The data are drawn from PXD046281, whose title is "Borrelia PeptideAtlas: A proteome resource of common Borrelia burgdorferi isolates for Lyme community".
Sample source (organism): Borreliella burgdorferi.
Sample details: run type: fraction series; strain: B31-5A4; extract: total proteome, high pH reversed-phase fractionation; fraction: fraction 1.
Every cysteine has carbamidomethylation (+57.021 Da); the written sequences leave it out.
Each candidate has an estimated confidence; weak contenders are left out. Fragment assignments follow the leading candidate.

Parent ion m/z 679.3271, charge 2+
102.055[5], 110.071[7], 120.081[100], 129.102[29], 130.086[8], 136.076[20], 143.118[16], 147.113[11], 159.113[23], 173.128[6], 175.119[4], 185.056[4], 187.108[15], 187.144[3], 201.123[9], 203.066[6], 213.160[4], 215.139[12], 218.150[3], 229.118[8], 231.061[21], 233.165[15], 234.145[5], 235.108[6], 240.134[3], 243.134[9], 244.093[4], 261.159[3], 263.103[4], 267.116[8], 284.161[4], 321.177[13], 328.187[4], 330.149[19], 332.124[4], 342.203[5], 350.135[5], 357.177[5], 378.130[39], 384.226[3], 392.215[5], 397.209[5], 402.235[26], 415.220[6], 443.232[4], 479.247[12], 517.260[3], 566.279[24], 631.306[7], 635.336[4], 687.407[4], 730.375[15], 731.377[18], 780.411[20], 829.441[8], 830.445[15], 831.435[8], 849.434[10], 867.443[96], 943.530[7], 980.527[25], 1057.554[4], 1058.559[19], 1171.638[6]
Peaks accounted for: 147.11 -> y1 +K | 234.15 -> y2 +S | 321.18 -> y3 +S | 392.22 -> y4 +A | 479.25 -> y5 +S | 566.28 -> y6 +S | 780.41 -> y8 +TL | 867.44 -> y9 +S | 980.53 -> y10 +I | 231.06 -> b2 +N[Deamidated]D | 378.13 -> b3 +F | 129.10 -> y1-H2O | 130.09 -> y1-NH3 | 849.43 -> y9-H2O | 203.07 -> a2 | 350.14 -> a3 | 173.13 -> internal-IS-CO | 187.14 -> internal-TL-CO | 201.12 -> internal-IS | 215.14 -> internal-TL | 233.17 -> internal-FI-CO | 235.11 -> internal-DF-CO | 261.16 -> internal-FI | 263.10 -> internal-DF | 120.08 -> immonium F
Interpretation: N[Deamidated]DFISTLSSASSK (prob. 99%)
Monoisotopic mass: 1356.6409 Da; Precursor mass error: -0.9 ppm; Bonds covered: 10 of 12; Observed mass: 1356.640 Da; Order not fixed by the main ion series: N1-D2, T6-L7